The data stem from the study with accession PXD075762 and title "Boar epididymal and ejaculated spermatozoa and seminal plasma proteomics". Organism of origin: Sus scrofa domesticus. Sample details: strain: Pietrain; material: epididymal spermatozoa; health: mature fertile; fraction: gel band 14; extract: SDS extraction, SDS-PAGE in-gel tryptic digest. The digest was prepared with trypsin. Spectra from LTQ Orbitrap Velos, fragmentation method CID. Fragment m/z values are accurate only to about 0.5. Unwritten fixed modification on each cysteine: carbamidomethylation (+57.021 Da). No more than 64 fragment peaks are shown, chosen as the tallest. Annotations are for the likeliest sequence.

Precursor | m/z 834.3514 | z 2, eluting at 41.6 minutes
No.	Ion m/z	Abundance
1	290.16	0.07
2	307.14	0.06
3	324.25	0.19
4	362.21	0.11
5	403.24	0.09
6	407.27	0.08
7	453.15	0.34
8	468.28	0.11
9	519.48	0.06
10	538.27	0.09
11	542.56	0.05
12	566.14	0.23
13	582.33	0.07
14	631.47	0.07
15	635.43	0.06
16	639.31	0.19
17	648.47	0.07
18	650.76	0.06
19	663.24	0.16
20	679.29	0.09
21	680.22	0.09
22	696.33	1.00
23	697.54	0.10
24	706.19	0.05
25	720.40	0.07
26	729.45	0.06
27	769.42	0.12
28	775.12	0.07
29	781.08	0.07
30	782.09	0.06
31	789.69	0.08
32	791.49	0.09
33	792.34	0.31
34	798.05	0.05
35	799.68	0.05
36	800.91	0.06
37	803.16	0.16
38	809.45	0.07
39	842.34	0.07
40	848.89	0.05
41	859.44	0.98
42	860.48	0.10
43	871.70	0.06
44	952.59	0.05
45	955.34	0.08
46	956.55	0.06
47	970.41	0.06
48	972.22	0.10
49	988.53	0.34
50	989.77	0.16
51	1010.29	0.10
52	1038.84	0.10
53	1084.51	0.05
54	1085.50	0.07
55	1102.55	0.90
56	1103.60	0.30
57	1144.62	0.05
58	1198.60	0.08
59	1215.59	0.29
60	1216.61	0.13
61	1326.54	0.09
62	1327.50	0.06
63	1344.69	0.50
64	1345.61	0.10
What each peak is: 468.28 -> y4 | 582.33 -> y5 | 639.31 -> y6 | 696.33 -> y7 | 859.44 -> y8 | 988.53 -> y9 | 1102.55 -> y10 | 1215.59 -> y11 | 1344.69 -> y12 | 324.25 -> b2 | 453.15 -> b3 | 566.14 -> b4 | 809.45 -> b6 | 679.29 -> y7-NH3 | 842.34 -> y8-NH3 | 970.41 -> y9-H2O | 1084.51 -> y10-H2O | 1085.50 -> y10-NH3 | 1198.60 -> y11-NH3 | 1326.54 -> y12-H2O | 307.14 -> b2-NH3 | 663.24 -> b5-NH3 | 792.34 -> b6-NH3 | 955.34 -> b7-NH3 | 538.27 -> a4 | 860.48 -> y8 isotope | 1103.60 -> y10 isotope | 1216.61 -> y11 isotope | 1327.50 -> y12-H2O isotope | 1345.61 -> y12 isotope
Top candidate: YCEINEYGGNSFSK
Certainty: 99%
Chemical formula: C72H102N18O26S | Calculated monoisotopic mass: 1666.6933 Da | Precursor error: -3.1 ppm | Intensity explained: 73% | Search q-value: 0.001 | Protein match: Epididymal sperm-binding protein 1 (ELSPBP1, Q7YR83) | Protein positions: 114-127 | Neutral mass: 1666.688 Da | Residues whose order the peaks leave open: Y1-C2, S11-K14